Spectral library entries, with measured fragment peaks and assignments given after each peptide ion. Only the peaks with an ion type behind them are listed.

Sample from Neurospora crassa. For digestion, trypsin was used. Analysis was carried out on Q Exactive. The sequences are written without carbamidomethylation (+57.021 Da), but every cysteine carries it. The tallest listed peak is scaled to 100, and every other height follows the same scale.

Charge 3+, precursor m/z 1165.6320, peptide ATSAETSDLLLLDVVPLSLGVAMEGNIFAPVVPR
102.055   2 [immonium E], 120.081   7 [immonium F], 169.133   5 [internal-VP-28], 173.129   2 [internal-LS-28], 175.119   18 [y1], 183.149   7 [internal-PL-28], 187.108   2 [internal-DV-28], 197.128   8 [internal-VP], 201.123   4 [internal-LS], 211.144   7 [internal-PL],
215.102   1 [internal-DV], 227.175   4 [internal-LL], 228.134   4 [internal-NI], 229.118   4 [internal-DL], 242.113   2 [b3-18], 255.145   11 [y2-17], 258.145   1 [internal-SLG], 268.165   4 [internal-APV], 272.171   59 [y2], 280.166   13 [internal-PLS-18],
296.197   3 [internal-VVP], 298.176   9 [internal-PLS], 313.151   3 [b4-18], 328.187   3 [internal-LDV], 342.204   7 [internal-DLL], 354.211   2 [y3-17], 367.233   2 [internal-APVV], 371.240   21 [y3], 393.252   5 [internal-PVVP], 442.192   3 [b5-18],
460.206   3 [b5], 468.281   5 [internal-PLSLG], 543.236   2 [b6-18], 550.338   2 [y5-17], 567.360   100 [y5], 638.397   39 [y6], 745.301   2 [b8-18], 763.304   6 [b8], 785.466   37 [y7], 858.376   7 [b9-18],
876.388   7 [b9], 898.539   5 [y8], 971.463   8 [b10-18], 989.478   11 [b10], 1012.590   7 [y9], 1069.619   23 [y10], 1084.539   5 [b11-18], 1102.560   7 [b11], 1198.652   11 [y11], 1329.698   10 [y12],
1400.734   12 [y13], 1556.816   5 [y15]
Confidence in the match: almost certain, 99%

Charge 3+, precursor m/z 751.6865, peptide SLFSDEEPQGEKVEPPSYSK
101.071   8 [immonium Q], 102.056   6 [immonium E], 120.081   77 [immonium F], 129.102   38 [y1-18], 130.086   11 [y1-17], 136.076   41 [immonium Y], 147.113   15 [y1], 157.097   4 [internal-PS-28], 173.128   100 [a2], 185.092   3 [internal-PS],
186.087   8 [internal-QG], 187.071   3 [internal-GE], 201.123   31 [b2], 203.065   6 [internal-SD], 207.112   8 [internal-FS-28], 216.134   3 [y2-18], 217.082   3 [internal-DE-28], 226.119   11 [internal-PQ], 234.145   15 [y2], 235.108   4 [internal-FS],
245.077   9 [internal-DE], 397.206   3 [y3], 412.182   7 [internal-EPQG], 461.151   3 [internal-SDEE], 540.271   3 [internal-PQGEK], 581.289   10 [y5], 660.333   4 [y6-18], 661.325   3 [y6-17], 666.330   3 [y12-17^2+], 678.345   56 [y6],
714.356   3 [y13-18^2+], 723.369   33 [y13^2+], 789.382   3 [y7-18], 807.384   4 [y7], 953.425   6 [y17^2+], 953.933   8 [y17^2+ 13C], 1220.605   3 [y11], 1445.714   4 [y13]
Confidence in the match: almost certain, 99%

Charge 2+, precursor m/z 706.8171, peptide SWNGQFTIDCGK
101.071   14 [immonium Q], 120.081   28 [immonium F], 129.102   32 [y1-18], 130.086   13 [y1-17], 147.113   16 [y1], 159.092   25 [immonium W], 186.123   7 [y2-18], 204.134   23 [y2], 246.124   100 [a2], 274.118   56 [b2],
300.129   13 [internal-NGQ], 364.165   56 [y3], 445.179   7 [b4], 479.191   55 [y4], 592.275   22 [y5], 693.323   32 [y6], 840.390   31 [y7], 1025.477   10 [y9], 1139.513   13 [y10]
Confidence in the match: almost certain, 99%

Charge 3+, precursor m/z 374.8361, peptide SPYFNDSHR
110.072   60 [immonium H], 112.087   13 [immonium R-17], 120.081   100 [immonium F], 136.076   100 [immonium Y], 156.592   13 [y2^2+], 157.097   26 [a2], 157.108   6 [y1-18], 158.093   16 [y1-17], 175.119   79 [y1], 185.092   5 [b2],
200.107   12 [y3^2+], 312.179   5 [y2], 388.179   3 [y6^2+], 399.211   22 [y3], 514.236   5 [y4], 611.255   5 [y5-17], 628.274   30 [y5], 775.352   8 [y6]
Confidence in the match: almost certain, 99%

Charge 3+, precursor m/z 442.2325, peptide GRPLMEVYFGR
102.055   18 [immonium E], 104.053   25 [immonium M], 112.087   8 [immonium R-17], 120.081   45 [immonium F], 136.076   96 [immonium Y], 157.108   2 [y1-18], 158.092   16 [y1-17], 175.119   36 [y1], 183.149   14 [internal-PL-28], 197.103   26 [b2-17],
201.123   6 [internal-EV-28], 205.096   3 [internal-FG], 211.144   11 [internal-PL], 214.129   20 [b2], 215.114   19 [y2-17], 229.118   3 [internal-EV], 232.140   29 [y2], 235.144   8 [internal-VY-28], 261.090   6 [internal-ME], 263.139   2 [internal-VY],
278.156   6 [b5^2+], 283.144   30 [internal-YF-28], 311.139   10 [internal-YF], 311.178   2 [b3], 342.183   2 [internal-PLM], 342.677   5 [b6^2+], 362.181   14 [y3-17], 379.208   65 [y3], 396.272   21 [a4], 407.239   3 [b4-17],
424.266   45 [b4], 525.243   8 [y4-17], 527.313   24 [a5], 542.271   100 [y4], 555.306   30 [b5], 641.341   30 [y5], 656.355   43 [a6], 684.348   76 [b6], 752.364   7 [y6-18], 755.419   11 [a7],
770.379   11 [y6], 783.409   9 [b7]
Confidence in the match: almost certain, 99%